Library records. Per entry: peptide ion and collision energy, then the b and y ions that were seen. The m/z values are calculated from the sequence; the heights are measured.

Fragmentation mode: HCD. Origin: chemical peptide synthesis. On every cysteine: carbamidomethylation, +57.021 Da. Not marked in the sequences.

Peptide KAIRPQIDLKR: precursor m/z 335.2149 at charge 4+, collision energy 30
152.111 2 y2 2+
175.119 46 y1
200.139 7 b2
208.653 92 y3 2+
266.166 3 y4 2+
303.214 100 y2
322.708 2 y5 2+
347.722 5 b6 2+
380.240 2 y9 3+
403.919 6 y10 3+
416.298 23 y3
435.264 6 y7 2+
461.777 3 b8 2+
513.314 23 y8 2+
531.325 24 y4
569.856 14 y9 2+
644.409 5 y5
694.436 3 b6
772.468 2 y6
869.520 2 y7

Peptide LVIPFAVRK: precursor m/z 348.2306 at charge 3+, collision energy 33
147.113 2 y1
213.160 22 b2
237.163 1 y4 2+
303.214 4 y2
310.698 4 y5 2+
326.244 2 b3
359.224 61 y6 2+
402.282 13 y3
423.297 1 b4
473.319 74 y4
620.388 100 y5
717.441 67 y6

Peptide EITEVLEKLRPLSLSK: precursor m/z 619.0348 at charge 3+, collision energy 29
147.113 6 y1
234.145 5 y2
243.134 11 b2
344.182 2 b3
457.295 2 y8 2+
473.224 2 b4
521.343 8 y9 2+
572.293 2 b5
585.864 10 y10 2+
606.353 2 b10 2+
642.406 31 y11 2+
644.398 5 y6
691.940 32 y12 2+
756.461 22 y13 2+
800.499 2 y7
806.985 100 y14 2+
854.996 3 b15 2+
863.527 2 y15 2+
913.583 2 y8
1041.678 2 y9
1170.720 2 y10

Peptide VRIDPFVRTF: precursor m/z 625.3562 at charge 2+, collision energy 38
166.086 4 y1
256.177 11 b2
267.134 4 y2
291.174 1 b5 2+
369.261 3 b3
383.716 2 y6 2+
423.235 3 y3
484.288 88 b4
492.293 6 b8 2+
522.303 4 y4
542.817 2 b9 2+
575.822 2 y9 2+
581.341 5 b5
669.372 2 y5
728.409 18 b6
766.425 100 y6
827.477 6 b7
881.452 5 y7
994.536 7 y8

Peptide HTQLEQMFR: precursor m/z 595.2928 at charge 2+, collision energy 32
175.119 20 y1
239.114 78 b2
322.187 5 y2
367.172 7 b3
453.228 5 y3
480.257 5 b4
581.286 24 y4
609.299 4 b5
710.329 28 y5
737.358 5 b6
823.413 43 y6
868.398 4 b7
951.472 89 y7
1015.467 1 b8
1052.519 100 y8

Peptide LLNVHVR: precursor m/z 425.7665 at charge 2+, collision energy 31
175.119 22 y1
227.175 16 b2
274.187 9 y2
312.682 9 y5 2+
341.218 10 b3
369.224 21 y6 2+
411.246 28 y3
510.315 18 y4
624.358 100 y5
737.442 24 y6

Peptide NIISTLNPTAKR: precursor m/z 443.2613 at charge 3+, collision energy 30
175.119 23 y1
228.134 45 b2
238.153 1 y4 2+
286.679 12 y5 2+
303.214 2 y2
341.218 7 b3
343.701 13 y6 2+
374.251 6 y3
400.243 11 y7 2+
450.767 20 y8 2+
475.299 7 y4
494.283 51 y9 2+
529.298 3 b5
550.825 38 y10 2+
572.352 100 y5
686.394 54 y6
799.478 17 y7
900.526 21 y8
987.558 12 y9

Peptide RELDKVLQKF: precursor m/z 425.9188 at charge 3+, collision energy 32
166.086 48 y1
268.166 3 y4 2+
286.151 25 b2
294.181 70 y2
317.700 2 y5 2+
321.682 3 b5 2+
371.216 42 b6 2+
381.747 5 y6 2+
399.235 30 b3
422.240 12 y3
427.758 13 b7 2+
491.788 4 b8 2+
514.262 100 b4
535.324 24 y4
555.835 8 b9 2+
634.392 7 y5
642.357 50 b5
741.425 9 b6
854.509 6 b7
982.568 4 b8

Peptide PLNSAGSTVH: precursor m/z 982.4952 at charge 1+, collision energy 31
156.077 81 y1
211.144 18 b2
255.145 23 y2
325.187 70 b3
356.193 24 y3
412.219 41 b4
443.225 33 y4
483.256 27 b5
500.246 100 y5
571.283 40 y6
627.310 30 b7
658.315 37 y7
728.357 29 b8
772.358 40 y8
827.426 38 b9
885.442 12 y9